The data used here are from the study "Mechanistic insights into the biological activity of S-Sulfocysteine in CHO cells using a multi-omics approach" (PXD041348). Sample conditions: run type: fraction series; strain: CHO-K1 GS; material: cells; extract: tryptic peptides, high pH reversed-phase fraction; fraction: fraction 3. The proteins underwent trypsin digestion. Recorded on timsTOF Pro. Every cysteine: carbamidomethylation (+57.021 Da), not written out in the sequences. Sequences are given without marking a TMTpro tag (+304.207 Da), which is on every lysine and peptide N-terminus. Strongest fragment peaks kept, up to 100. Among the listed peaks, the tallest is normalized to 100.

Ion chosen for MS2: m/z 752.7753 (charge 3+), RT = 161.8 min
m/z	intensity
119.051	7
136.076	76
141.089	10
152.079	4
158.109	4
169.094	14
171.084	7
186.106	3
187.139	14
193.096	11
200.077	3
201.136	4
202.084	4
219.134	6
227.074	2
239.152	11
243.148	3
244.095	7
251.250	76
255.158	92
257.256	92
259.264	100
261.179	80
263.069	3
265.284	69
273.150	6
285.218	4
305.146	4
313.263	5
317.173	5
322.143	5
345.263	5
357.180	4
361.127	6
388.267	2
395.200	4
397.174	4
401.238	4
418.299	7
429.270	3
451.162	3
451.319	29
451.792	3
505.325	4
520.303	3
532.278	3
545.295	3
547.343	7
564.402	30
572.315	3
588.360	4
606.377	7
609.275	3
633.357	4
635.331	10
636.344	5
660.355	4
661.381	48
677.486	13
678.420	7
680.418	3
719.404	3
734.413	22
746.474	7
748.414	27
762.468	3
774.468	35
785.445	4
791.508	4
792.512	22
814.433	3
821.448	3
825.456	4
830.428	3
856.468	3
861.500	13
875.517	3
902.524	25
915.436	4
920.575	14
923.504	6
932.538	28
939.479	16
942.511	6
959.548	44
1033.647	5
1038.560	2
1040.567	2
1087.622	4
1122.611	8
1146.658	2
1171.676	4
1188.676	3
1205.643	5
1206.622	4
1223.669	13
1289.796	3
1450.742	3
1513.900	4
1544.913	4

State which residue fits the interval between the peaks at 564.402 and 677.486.
The gap amounts to 113.084; the matching residue is leucine or isoleucine (L/I) at residue mass 113.084.

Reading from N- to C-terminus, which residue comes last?
It is lysine (K).

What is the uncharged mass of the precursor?
By the relation M = (m/z − 1.00728) × 3, M is 2255.304 Da.

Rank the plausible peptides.
LENLQGYTLQDLLK
Est. probability: 99%
Competing matches: none in contention

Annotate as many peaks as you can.
imm Y at 136.076 | b3 at 661.381 | b6 at 959.548 | b4 at 774.468 | y2 at 564.402 | y1 at 451.319 | b5 at 902.524 | y4 at 792.512 | y5 at 920.575 | b8 at 1223.669 | y3 at 677.486 | b7 at 1122.611 | a4 at 746.474 | b1 at 418.299 | b2 at 547.343 | b6-NH3 at 942.511 | y6 at 1033.647 | b8-H2O at 1205.643 | b8-NH3 at 1206.622 | y5-H2O^2+ at 451.792

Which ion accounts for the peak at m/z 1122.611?
At m/z 1122.611 the ion is b7, which denotes the first 7 residues (LENLQGY), charge 1+.

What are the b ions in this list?
b1, b2, b3, b4, b5, b6, b7 and b8.